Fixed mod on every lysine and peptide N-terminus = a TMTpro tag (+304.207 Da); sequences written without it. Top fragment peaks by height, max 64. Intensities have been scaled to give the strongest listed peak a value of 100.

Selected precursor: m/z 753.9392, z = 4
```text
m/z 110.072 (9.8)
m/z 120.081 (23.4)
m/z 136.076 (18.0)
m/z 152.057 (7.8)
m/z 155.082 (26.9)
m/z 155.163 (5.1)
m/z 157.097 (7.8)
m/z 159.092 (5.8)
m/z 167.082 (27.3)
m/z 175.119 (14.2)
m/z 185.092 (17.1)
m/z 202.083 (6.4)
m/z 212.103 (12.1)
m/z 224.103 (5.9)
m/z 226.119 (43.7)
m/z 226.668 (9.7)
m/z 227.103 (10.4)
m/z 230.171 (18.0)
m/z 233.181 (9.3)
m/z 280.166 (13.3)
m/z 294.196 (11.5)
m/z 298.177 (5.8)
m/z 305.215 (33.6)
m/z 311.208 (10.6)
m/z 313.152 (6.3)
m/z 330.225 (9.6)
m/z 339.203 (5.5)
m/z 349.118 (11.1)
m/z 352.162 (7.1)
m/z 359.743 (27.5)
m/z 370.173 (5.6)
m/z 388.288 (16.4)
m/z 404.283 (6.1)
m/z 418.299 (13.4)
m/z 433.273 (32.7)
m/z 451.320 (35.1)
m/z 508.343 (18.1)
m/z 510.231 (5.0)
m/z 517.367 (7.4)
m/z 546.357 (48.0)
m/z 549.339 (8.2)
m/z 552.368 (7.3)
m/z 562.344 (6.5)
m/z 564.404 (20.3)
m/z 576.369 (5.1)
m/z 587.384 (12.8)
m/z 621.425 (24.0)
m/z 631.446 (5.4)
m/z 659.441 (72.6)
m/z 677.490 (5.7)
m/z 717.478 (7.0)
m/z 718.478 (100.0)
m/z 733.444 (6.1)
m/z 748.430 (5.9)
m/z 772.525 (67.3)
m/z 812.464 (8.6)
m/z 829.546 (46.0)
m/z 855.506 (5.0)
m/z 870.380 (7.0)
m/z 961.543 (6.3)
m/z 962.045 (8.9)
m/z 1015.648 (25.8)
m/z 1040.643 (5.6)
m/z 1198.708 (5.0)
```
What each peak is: 564.40 is y2, 621.43 is y3, 718.48 is y4, 359.74 is y4^2+, 1015.65 is y7, 433.27 is b1, 546.36 is b2, 659.44 is b3, 772.53 is b4, 829.55 is b5, 1040.64 is b7, 1198.71 is b9, 631.45 is a3, 155.08 is internal GP, 157.10 is internal PS-CO, 167.08 is internal PS-H2O, 185.09 is internal PS, 202.08 is internal SGG, 212.10 is internal PN, 226.12 is internal PGA, 280.17 is internal LPS-H2O, 298.18 is internal LPS, 313.15 is internal PNT, 339.20 is internal PGAL, 349.12 is internal SGGM[Oxidation], 370.17 is internal GPNT, 587.38 is internal PGK, 305.22 is whole tag
Sequence: QILLGPNTGLSGGM[Oxidation]PGALPSLPGKI [90%]
PTMs: oxidation on M14 | Theoretical neutral mass: 3011.7339 Da | Precursor mass error: -2.0 ppm | Share of listed intensity explained: 66% | Bonds covered: 11 of 24 | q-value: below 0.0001 | Neutral mass: 3011.728 Da | Stretches of unproven order: P6-N7, T8-G9, L10-L18, P19-L21, K24-I25

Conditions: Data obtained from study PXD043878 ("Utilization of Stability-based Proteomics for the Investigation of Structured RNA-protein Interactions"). organism=Homo sapiens. Recorded for this sample: strain: LNCaP; material: nuclear lysate. enzyme=trypsin. The instrument in this experiment was Orbitrap Exploris 480; ions were fragmented by HCD.